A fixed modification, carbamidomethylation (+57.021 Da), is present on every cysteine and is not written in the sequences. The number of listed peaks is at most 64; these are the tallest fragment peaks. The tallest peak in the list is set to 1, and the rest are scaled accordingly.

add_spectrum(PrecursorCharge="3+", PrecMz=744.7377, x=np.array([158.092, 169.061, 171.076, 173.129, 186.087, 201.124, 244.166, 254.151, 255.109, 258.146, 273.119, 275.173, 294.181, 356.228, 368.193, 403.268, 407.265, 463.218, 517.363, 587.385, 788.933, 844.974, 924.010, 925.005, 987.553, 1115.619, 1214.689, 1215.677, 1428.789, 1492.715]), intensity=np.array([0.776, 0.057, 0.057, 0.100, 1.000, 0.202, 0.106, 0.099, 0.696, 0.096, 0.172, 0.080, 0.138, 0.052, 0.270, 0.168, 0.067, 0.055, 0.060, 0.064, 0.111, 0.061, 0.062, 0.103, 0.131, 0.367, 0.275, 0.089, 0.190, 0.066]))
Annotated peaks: 275.17 = y2 +QK | 403.27 = y3 +K | 587.39 = y5 +AL | 987.55 = y9 | 1115.62 = y10 +Q | 1214.69 = y11 +V | 1428.79 = y13 +DV | 844.97 = y15^2+ +LF | 924.01 = y17^2+ +AS | 186.09 = b2 +NA | 273.12 = b3 +S | 258.15 = y2-NH3 | 169.06 = b2-NH3 | 255.11 = b3-H2O | 368.19 = b4-H2O | 158.09 = a2 | 173.13 = int SL-CO | 201.12 = int SL | 463.22 = int SLFD
ID: NASLASLFDVVQNSAQALKQK - 99%
Modifications: none
Elemental formula: C97H162N28O32
Calculated monoisotopic mass: 2231.1910 Da
Error: +0.1 ppm
Bond coverage: 11 of 20
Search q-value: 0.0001
Taxon: Nitrososphaera viennensis
Residues the ladder does not order: N1-A2, A5-S6, L7-F8, D9-V10, N13-Q16, A17-L18, Q20-K21

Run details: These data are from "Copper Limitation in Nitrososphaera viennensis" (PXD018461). Material from Nitrososphaera viennensis EN76 was analysed. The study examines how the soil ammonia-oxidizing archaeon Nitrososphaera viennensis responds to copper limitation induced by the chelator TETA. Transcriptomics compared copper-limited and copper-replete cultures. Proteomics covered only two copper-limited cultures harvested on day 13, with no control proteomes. Sample details: strain: EN76; material: cells; treatment: copper limitation (TETA chelator); time: 13 days; extract: TRIzol protein extract. Proteins were proteolysed with trypsin. For these measurements the instrument was Q Exactive Plus. Fragment peaks have been charge-reduced to 1+ wherever their charge could be determined.